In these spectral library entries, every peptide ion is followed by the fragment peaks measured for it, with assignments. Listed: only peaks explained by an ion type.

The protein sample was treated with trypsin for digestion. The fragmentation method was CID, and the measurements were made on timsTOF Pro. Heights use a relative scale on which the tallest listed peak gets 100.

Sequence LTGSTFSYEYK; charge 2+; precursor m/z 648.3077
254.145 (4) (b3-H2O)
310.171 (6) (y2)
341.174 (2) (b4-H2O)
421.207 (2) (y3-H2O)
439.211 (9) (y3)
442.221 (4) (b5-H2O)
460.710 (6) (y7-NH3 2+)
582.764 (4) (y10-H2O 2+)
602.279 (11) (y4)
607.304 (3) (b6)
689.304 (12) (y5)
836.374 (40) (y6)
919.417 (5) (y7-H2O)
937.422 (18) (y7)
1024.473 (15) (y8)
1063.457 (3) (y9-H2O)
1081.481 (100) (y9)
1165.505 (2) (y10-NH3)
1182.526 (55) (y10)
1295.606 (45) (prec)
Match confidence: 0.99

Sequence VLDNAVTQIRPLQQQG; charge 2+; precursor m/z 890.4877
400.180 (4) (int DNAV)
414.199 (3) (int LDNA)
443.183 (2) (y4-NH3)
460.213 (4) (y4)
467.262 (2) (int PLQQ)
513.262 (7) (b5)
584.337 (4) (a6)
595.309 (7) (b6-NH3)
612.335 (11) (b6)
653.317 (2) (y6-NH3)
670.348 (19) (y6)
775.393 (6) (y14-H2O 2+)
780.425 (2) (b14-NH3 2+)
784.405 (2) (y14 2+)
784.914 (4) (y14 2+ isotope)
788.950 (2) (b14 2+)
823.420 (4) (b8-H2O)
826.448 (15) (y7)
841.448 (4) (b8)
922.512 (3) (y8-NH3)
937.495 (4) (b9-NH3)
939.533 (10) (y8)
954.521 (10) (b9)
1067.592 (3) (y9)
1068.595 (3) (y9 isotope)
1110.618 (4) (b10)
1168.646 (14) (y10)
1338.756 (3) (y12)
1704.948 (12) (b15)
1779.960 (100) (prec)
Match confidence: 0.99